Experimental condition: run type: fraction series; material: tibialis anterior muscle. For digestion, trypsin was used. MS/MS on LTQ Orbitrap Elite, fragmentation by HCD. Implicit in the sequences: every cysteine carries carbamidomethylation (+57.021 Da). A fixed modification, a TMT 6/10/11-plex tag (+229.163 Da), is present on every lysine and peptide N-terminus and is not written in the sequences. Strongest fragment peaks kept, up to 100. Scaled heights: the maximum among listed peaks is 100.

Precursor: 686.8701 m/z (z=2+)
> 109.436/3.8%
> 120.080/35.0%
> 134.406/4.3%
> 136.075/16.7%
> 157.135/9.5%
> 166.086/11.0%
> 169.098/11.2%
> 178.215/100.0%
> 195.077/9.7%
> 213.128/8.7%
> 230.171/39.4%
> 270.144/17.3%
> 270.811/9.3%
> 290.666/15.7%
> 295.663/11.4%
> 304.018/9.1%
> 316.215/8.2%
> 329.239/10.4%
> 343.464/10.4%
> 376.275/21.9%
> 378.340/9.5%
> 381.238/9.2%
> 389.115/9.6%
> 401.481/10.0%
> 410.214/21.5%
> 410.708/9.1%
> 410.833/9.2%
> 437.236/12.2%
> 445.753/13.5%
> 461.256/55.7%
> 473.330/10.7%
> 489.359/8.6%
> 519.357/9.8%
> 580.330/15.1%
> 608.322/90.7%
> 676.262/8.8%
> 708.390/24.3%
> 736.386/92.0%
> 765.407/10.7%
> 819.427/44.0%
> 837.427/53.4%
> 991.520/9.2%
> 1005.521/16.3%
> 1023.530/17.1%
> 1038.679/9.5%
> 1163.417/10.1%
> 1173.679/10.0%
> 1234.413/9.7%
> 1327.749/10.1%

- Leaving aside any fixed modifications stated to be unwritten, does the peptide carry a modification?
  Negative.

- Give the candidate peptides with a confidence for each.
  - GSSFQTVSALF: 99%

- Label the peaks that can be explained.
  120.08 immonium F | 166.09 y1 | 230.17 tag ion | 437.24 y4 | 461.26 b3 | 580.33 a4 | 608.32 b4 | 708.39 a5 | 736.39 b5 | 765.41 y7 | 819.43 b6-H2O | 837.43 b6 | 1005.52 b8-H2O | 1023.53 b8

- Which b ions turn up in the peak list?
  b3, b4, b5, b6 and b8.

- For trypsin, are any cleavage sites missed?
  None.

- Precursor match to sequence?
  The calculated m/z equals 686.8691; accordingly, the error equals +1.4 ppm.